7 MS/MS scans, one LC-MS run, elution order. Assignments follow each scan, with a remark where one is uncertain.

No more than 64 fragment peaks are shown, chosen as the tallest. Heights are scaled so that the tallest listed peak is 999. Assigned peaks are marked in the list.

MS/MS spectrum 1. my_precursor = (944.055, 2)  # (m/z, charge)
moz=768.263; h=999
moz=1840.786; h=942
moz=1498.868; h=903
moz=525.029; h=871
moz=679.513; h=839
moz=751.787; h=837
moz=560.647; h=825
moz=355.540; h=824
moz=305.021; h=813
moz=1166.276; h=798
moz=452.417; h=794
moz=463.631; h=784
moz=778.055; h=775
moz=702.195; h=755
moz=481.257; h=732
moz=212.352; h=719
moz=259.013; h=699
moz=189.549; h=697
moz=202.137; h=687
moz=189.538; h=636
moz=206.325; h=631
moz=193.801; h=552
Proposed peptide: no confident match

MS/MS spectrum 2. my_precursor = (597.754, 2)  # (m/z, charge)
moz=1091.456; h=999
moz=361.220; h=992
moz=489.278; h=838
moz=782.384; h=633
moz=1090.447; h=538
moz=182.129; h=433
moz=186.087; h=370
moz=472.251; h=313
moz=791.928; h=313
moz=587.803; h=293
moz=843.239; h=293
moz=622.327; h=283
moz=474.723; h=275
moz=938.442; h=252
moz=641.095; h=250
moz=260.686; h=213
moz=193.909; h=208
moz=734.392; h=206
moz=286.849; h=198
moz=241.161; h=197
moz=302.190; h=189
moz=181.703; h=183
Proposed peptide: none found

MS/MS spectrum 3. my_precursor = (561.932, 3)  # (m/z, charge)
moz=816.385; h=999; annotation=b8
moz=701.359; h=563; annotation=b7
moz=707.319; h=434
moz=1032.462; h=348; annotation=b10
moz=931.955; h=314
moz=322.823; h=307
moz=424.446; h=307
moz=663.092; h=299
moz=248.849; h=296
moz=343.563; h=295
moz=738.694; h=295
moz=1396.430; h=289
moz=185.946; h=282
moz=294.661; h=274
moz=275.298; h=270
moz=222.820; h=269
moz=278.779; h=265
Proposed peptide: IRTGESGDESLYNKD - tentative, 60%

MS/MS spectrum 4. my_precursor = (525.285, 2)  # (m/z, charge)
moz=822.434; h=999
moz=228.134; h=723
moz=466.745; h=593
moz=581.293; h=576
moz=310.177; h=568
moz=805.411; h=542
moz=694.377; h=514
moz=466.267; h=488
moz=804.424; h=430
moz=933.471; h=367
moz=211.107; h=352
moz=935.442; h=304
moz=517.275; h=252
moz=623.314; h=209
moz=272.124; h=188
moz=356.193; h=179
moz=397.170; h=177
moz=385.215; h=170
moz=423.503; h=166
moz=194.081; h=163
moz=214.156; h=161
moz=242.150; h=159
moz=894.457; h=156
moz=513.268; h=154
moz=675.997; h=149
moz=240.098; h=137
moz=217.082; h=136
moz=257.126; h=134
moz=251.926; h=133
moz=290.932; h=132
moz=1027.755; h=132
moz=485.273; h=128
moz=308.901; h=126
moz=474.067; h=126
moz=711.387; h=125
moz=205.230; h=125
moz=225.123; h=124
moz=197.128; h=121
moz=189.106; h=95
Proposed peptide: unidentified

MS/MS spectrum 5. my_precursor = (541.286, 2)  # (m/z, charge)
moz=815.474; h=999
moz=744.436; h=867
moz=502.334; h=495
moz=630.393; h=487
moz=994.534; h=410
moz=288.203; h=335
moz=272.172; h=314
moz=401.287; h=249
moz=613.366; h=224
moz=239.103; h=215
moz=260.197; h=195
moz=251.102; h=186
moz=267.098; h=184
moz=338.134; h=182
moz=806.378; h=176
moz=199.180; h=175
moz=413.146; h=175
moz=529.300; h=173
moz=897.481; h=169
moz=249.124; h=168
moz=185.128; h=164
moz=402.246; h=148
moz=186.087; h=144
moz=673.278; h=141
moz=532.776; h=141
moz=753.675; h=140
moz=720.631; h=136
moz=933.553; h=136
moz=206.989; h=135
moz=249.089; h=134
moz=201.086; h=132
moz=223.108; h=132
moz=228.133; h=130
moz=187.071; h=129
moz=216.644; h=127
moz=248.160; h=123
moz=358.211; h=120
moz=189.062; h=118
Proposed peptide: unassigned

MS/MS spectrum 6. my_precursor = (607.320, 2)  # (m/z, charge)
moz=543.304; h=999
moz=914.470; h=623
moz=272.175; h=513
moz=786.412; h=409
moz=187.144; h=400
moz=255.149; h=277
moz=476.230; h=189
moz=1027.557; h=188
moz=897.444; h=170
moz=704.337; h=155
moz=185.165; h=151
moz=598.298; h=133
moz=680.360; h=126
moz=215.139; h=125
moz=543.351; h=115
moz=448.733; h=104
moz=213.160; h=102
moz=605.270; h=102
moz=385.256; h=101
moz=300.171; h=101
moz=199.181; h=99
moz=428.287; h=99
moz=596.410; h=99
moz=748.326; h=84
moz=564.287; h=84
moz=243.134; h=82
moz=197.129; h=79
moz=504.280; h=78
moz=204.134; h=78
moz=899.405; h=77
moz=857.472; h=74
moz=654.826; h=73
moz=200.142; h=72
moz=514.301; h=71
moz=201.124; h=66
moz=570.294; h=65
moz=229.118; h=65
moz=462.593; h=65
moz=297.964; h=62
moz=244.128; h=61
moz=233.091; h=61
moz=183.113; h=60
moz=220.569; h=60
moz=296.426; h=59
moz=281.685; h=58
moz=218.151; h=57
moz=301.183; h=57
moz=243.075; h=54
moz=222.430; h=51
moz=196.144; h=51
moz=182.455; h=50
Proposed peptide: unknown

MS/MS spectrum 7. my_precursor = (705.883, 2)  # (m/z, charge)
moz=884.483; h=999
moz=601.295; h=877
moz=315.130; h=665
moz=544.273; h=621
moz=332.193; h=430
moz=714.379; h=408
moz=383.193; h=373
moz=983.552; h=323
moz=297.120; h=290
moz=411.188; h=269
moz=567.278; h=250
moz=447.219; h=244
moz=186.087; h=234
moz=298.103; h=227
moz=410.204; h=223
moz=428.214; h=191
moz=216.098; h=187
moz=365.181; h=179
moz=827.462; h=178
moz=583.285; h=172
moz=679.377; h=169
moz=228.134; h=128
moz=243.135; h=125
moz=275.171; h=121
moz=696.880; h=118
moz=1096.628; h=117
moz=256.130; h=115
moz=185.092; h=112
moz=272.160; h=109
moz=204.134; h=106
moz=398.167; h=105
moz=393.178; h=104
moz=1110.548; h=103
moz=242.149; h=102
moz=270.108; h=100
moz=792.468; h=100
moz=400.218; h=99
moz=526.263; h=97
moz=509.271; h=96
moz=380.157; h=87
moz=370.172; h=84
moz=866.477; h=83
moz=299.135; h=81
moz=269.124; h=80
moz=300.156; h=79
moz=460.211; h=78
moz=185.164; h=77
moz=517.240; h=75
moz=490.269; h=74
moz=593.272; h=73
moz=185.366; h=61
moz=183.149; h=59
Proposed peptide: not identified

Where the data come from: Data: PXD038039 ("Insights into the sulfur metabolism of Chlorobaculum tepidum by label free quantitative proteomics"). Sample source (organism): Chlorobaculum tepidum TLS. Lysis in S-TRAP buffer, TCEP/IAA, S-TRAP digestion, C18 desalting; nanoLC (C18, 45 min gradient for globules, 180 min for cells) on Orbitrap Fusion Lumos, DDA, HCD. Sample details: material: extracellular sulfur globules; time: 20 hours post incubation. The digest was prepared with trypsin. Method used for fragmentation: HCD.